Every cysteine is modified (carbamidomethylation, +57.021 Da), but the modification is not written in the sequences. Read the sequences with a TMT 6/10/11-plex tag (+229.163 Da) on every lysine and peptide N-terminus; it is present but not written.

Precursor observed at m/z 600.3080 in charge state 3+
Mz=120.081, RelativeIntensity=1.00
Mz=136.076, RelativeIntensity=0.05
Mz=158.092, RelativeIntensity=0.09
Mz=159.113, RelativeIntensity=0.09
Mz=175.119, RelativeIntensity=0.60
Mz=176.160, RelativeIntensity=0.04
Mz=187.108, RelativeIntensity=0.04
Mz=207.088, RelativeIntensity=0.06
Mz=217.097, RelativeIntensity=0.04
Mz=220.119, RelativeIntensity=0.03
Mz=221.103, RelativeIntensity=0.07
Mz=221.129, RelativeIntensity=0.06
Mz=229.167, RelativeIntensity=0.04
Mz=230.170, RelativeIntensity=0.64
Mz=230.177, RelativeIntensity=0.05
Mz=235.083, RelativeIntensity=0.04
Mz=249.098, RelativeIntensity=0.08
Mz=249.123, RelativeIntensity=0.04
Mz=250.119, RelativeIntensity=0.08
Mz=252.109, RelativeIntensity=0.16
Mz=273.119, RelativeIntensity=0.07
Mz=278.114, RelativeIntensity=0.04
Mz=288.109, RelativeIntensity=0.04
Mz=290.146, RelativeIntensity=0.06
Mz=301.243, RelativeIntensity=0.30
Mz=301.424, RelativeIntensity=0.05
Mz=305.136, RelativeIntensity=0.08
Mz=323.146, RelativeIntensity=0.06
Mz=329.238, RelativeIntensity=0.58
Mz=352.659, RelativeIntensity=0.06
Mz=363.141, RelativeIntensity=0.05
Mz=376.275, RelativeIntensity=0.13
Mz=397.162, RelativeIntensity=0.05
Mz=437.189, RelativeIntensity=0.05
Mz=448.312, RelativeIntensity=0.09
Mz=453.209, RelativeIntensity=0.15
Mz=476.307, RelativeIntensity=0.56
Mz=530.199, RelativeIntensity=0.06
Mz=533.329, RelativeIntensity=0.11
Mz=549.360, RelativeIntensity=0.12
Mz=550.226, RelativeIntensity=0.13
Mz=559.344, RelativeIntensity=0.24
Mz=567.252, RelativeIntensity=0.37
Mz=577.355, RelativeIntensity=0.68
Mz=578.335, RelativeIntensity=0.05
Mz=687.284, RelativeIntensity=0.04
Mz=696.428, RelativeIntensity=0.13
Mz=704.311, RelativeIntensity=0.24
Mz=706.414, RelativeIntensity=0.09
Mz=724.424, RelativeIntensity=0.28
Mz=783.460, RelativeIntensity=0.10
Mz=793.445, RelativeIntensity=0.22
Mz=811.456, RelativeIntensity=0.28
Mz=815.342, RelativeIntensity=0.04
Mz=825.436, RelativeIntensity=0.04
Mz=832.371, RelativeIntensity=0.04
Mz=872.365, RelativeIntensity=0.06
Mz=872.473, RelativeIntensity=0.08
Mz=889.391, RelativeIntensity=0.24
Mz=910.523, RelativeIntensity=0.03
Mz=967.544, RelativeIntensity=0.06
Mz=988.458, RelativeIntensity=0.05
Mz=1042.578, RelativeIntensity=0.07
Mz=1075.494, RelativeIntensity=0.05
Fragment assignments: y1 at 175.119, y2 at 290.146, y3 at 453.209, y4 at 567.252, y5 at 704.311, y5^2 at 352.659, y6 at 832.371, y7 at 889.391, y8 at 988.458, y9 at 1075.494, b1 at 329.238, b2 at 476.307, b3 at 577.355, b4 at 724.424, b5 at 811.456, b6 at 910.523, b7 at 967.544, y1-NH3 at 158.092, y2-NH3 at 273.119, y4-NH3 at 550.226, y5-NH3 at 687.284, y6-NH3 at 815.342, y7-NH3 at 872.365, b3-H2O at 559.344, b4-H2O at 706.414, b5-H2O at 793.445, a1 at 301.243, a2 at 448.312, a3 at 549.360, a4 at 696.428, a5 at 783.460, internal-SV-CO at 159.113, internal-SV at 187.108, internal-FT-CO at 221.129, internal-FT at 249.123, internal-NY-CO at 250.119, internal-HN at 252.109, internal-NY at 278.114, internal-GQH at 323.146, internal-GQHN at 437.189, internal-HNYD at 530.199, immonium F at 120.081, immonium Y at 136.076, whole tag at 230.170
Proposed sequence: VFTFSVGQHNYDR (prob. 99%)
Precursor error: +1.1 ppm; Bonds covered: 12 of 12; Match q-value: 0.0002; From protein: Voltage-dependent calcium channel subunit alpha-2/delta-1 (Cacna2d1, O08532); Protein positions: 384-396; Species: Mus musculus; Neutral mass: 1797.902 Da; Stretches of unproven order: none

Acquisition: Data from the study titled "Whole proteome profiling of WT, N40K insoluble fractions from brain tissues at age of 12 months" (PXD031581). Material from Mus musculus was analysed. Sample details: run type: fraction series; material: hippocampus; time: 12 months of age; extract: RIPA-insoluble fraction (8 M urea, 2% SDS); tmt mix: wild type and N40K transgenic; fraction: 30. Protease used: trypsin. Data were collected with HCD fragmentation on Q Exactive HF.